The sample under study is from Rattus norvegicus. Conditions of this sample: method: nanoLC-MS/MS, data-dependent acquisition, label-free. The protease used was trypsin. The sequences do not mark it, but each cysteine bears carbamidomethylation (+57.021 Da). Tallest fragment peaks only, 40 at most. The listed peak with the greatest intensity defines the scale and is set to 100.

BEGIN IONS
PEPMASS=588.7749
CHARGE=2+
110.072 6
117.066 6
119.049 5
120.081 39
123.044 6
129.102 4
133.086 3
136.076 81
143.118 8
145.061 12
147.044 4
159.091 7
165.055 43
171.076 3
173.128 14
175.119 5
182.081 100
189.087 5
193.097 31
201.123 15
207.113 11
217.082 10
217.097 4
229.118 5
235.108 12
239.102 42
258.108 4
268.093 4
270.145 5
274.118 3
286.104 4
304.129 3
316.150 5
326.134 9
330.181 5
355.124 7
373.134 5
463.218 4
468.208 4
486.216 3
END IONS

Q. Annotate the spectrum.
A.
m/z 182.08: y1 +Y
m/z 239.10: y2 +G
m/z 326.13: y3 +S
m/z 235.11: b2 +FS
m/z 463.22: b4 +ID
m/z 217.10: b2-18
m/z 330.18: b3-18
m/z 207.11: a2
m/z 117.07: internal SG-28
m/z 145.06: internal SG
m/z 171.08: internal TS-18
m/z 173.13: internal SI-28
m/z 189.09: internal TS
m/z 201.12: internal SI
m/z 217.08: internal DT
m/z 229.12: internal ID
m/z 316.15: internal SID
m/z 120.08: Imm-F
m/z 136.08: Imm-Y

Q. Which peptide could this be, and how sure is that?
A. FSIDTSSISGY
Confidence: 99%

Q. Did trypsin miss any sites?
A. It has none.

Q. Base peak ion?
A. You are looking at y1 at m/z 182.081, which corresponds to the last residue (Y), charge 1+.

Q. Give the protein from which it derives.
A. Murinoglobulin-1 (Mug1, Q03626), residues 405 to 415; the same sequence is also encoded elsewhere (other genes: 1).

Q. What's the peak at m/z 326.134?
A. The peak at m/z 326.134 is the ion y3, which here means the last 3 residues (SGY), charge 1+.